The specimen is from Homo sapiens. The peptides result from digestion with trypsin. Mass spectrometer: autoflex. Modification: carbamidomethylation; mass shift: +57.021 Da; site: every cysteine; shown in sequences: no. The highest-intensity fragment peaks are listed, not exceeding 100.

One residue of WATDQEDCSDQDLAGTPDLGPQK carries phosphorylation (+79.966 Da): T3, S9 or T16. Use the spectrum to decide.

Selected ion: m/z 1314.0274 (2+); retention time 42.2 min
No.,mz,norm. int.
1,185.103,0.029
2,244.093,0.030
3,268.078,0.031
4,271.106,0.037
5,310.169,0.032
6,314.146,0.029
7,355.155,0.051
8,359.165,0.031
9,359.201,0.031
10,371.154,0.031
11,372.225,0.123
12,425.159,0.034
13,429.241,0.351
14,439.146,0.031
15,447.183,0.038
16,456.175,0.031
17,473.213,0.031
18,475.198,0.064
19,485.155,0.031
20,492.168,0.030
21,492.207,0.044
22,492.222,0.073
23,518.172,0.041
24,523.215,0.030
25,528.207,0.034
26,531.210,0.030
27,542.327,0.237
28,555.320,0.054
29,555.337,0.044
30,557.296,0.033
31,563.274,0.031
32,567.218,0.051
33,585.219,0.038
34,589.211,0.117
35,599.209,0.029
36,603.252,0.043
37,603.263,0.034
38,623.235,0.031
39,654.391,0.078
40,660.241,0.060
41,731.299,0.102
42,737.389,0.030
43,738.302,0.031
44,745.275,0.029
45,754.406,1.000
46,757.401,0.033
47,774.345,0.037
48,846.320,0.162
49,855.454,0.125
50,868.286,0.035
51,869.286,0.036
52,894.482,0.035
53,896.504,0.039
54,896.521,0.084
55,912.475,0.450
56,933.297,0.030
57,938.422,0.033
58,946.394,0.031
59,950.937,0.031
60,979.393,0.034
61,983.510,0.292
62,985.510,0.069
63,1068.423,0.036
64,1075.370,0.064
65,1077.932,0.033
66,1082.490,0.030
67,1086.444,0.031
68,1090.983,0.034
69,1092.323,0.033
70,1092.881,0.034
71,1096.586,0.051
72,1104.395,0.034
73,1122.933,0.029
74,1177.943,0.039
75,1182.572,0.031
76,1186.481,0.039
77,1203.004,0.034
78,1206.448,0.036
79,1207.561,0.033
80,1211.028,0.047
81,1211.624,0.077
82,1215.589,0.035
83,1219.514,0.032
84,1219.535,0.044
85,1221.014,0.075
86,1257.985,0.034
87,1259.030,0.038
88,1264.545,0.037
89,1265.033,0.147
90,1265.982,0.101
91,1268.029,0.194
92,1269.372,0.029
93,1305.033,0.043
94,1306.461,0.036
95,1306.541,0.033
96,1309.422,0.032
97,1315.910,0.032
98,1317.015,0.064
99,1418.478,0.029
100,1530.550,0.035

Assigned site S9: WATDQEDCS[Phospho]DQDLAGTPDLGPQK. For b3 at 359.165, b6 at 731.299 and b7 at 846.320, S9 gives a match and placement on T3 gives none. Judged by y8 at 855.454, y9 at 912.475 and y10 at 983.510, the fit is to S9 and not to T16.

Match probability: 99%
Peak identities: 244.093 (internal DQ); 359.165 (b3); 371.154 (internal GTPD); 372.225 (y3); 429.241 (y4); 542.327 (y5); 585.219 (b5-NH3); 731.299 (b6); 737.389 (y7-NH3); 754.406 (y7); 846.320 (b7); 855.454 (y8); 894.482 (y9-H2O); 912.475 (y9); 983.510 (y10); 1068.423 (y19-H2O^2); 1075.370 (b9-H3PO4); 1096.586 (y11); 1211.624 (y12); 1265.033 (precursor-H3PO4^2); 1305.033 (precursor-H2O^2)